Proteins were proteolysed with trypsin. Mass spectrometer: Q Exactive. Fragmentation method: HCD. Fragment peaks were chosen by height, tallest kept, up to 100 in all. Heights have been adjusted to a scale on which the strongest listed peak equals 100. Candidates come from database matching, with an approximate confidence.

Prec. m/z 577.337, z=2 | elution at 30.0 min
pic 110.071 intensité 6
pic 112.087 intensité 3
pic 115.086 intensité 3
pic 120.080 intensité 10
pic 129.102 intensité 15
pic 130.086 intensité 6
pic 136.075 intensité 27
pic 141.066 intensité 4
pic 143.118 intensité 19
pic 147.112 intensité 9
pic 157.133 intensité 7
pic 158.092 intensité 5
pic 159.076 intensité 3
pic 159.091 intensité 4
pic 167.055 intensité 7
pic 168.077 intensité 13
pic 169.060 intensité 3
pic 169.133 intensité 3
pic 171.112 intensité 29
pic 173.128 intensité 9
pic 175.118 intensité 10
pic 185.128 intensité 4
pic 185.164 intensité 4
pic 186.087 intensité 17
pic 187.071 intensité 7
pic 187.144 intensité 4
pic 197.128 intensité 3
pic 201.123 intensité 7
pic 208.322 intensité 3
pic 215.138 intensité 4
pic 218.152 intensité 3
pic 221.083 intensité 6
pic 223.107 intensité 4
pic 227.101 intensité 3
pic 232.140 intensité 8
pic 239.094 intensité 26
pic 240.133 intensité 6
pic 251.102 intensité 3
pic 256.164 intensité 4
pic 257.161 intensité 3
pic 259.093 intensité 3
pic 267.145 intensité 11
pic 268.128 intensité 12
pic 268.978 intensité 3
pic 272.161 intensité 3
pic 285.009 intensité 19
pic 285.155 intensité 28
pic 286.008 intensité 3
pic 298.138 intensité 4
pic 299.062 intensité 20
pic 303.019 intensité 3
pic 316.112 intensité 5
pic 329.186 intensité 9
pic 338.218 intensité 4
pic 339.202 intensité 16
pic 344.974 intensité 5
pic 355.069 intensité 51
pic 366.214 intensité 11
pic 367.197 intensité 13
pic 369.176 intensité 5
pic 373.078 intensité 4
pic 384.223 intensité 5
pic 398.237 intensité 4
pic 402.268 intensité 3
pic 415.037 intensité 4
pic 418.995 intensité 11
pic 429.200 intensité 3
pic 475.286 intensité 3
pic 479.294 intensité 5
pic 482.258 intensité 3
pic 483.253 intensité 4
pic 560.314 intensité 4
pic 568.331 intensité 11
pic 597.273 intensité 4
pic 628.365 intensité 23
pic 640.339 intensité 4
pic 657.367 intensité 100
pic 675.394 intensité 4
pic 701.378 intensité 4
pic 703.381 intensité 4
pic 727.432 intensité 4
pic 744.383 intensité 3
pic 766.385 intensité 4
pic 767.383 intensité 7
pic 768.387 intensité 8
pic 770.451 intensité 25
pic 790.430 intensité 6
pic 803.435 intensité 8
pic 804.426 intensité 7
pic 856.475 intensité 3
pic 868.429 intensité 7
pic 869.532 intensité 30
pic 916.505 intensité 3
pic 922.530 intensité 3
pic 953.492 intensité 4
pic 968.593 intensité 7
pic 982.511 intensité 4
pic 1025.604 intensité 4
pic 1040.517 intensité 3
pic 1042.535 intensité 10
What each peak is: imm(R-17) (112.09), a2 (158.09), b2-18 (168.08), b2-17 (169.06), y1 (175.12), b2 (186.09), int. GVV (256.16), a3 (257.16), b3-18 (267.15), b3-17 (268.13), b3 (285.16), y6(2+) (329.19), b4-18 (366.21), b4-17 (367.20), b4 (384.22), b5-18 (479.29), int. PATNV (483.25), y5 (560.31), prec-18(2+) (568.33), y6-17 (640.34), y6 (657.37), y7 (770.45), y9 (968.59), y10 (1025.60)
Ranked matches: {"QGVVLPATNVR": "99%"}
Molecular formula: C50H88N16O15 | Calculated mass: 1152.6615 Da | Matched intensity: 35% | Backbone bonds with an ion: 7 of 10 | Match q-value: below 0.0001 | Precursor neutral mass: 1152.659 Da | Order not shown by the fragments: A7-V10